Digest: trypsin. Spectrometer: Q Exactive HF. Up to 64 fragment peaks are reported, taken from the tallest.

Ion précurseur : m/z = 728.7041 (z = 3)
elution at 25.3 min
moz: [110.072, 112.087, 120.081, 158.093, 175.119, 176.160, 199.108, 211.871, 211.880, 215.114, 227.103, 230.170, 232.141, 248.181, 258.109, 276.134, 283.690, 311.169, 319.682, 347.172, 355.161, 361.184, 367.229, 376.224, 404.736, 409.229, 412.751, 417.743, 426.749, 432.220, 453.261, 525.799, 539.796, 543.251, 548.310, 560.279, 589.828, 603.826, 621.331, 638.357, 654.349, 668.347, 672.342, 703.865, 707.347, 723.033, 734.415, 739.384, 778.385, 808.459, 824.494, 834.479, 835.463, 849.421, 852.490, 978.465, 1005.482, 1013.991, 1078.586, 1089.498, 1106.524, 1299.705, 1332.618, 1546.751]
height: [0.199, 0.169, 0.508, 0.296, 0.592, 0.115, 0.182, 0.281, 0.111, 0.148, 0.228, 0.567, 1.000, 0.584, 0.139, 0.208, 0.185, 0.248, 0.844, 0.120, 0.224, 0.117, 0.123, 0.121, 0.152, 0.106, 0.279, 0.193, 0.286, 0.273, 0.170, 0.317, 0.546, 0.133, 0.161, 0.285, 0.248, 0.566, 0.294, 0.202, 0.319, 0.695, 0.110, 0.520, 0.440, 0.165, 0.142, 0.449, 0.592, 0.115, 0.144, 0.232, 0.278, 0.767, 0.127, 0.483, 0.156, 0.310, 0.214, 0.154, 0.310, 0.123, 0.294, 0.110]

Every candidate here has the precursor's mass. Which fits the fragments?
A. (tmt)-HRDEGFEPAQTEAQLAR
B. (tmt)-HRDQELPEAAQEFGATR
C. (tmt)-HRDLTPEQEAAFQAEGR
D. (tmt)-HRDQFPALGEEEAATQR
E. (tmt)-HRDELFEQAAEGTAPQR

C, that is, (tmt)-HRDLTPEQEAAFQAEGR.

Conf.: 99%
Fragment ions:
ion	m/z
H immonium	110.072
R-NH3 immonium	112.087
F immonium	120.081
y1-NH3	158.093
y1	175.119
internal TP	199.108
y2-NH3	215.114
internal PE	227.103
intact tag	230.170
y2	232.141
internal EQ	258.109
internal FQ	276.134
b3-NH3++	311.169
b3++	319.682
internal AFQ	347.172
internal PEQ	355.161
y3	361.184
b1	367.229
b4++	376.224
b5-H2O++	417.743
b5++	426.749
y4	432.220
b7++	539.796
y5-NH3	543.251
y5	560.279
b8++	603.826
b3-NH3	621.331
b3	638.357
b9++	668.347
b10++	703.865
y6	707.347
precursor-NH3+++	723.033
b4-NH3	734.415
b11++	739.384
y7	778.385
a5	824.494
b5-H2O	834.479
b5-NH3	835.463
y8	849.421
b5	852.490
y9	978.465
b7	1078.586
y10-NH3	1089.498
y10	1106.524
y12	1332.618
y14	1546.751